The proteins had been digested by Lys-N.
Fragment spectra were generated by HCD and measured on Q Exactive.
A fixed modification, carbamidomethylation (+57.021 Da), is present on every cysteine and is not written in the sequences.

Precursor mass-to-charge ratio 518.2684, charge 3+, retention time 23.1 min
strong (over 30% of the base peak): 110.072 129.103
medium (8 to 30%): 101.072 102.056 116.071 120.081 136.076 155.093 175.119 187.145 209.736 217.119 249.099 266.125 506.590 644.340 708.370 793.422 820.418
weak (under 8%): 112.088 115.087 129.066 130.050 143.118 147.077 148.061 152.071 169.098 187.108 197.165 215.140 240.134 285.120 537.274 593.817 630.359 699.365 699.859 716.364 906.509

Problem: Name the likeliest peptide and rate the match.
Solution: HQTIGGSRHAFWR
P(correct): 99%
Could also be: n/a

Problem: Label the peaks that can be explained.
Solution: 101.072 imm Q | 110.072 imm H | 112.088 imm R-NH3 | 120.081 imm F | 175.119 y1+ | 187.145 int TI-CO | 215.140 int TI | 249.099 b2-NH3+ | 266.125 b2+ | 537.274 b5+ | 593.817 y10++ | 644.340 y11++ | 699.365 y12-H2O++ | 699.859 y12-NH3++ | 708.370 y12++ | 716.364 y5+

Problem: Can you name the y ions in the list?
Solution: y1, y5, y10, y11 and y12.

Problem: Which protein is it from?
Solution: Ribosomal protein L15 (BOX15_Mlig027482g1, A0A267ELK9), residues 182 to 194 (not unique: other genes encoding it, 5).

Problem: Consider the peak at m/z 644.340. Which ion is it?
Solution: The peak at m/z 644.340 is assigned to y11++, which represents the last 11 residues (TIGGSRHAFWR), charge 2+.

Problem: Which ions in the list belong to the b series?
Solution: b2 and b5.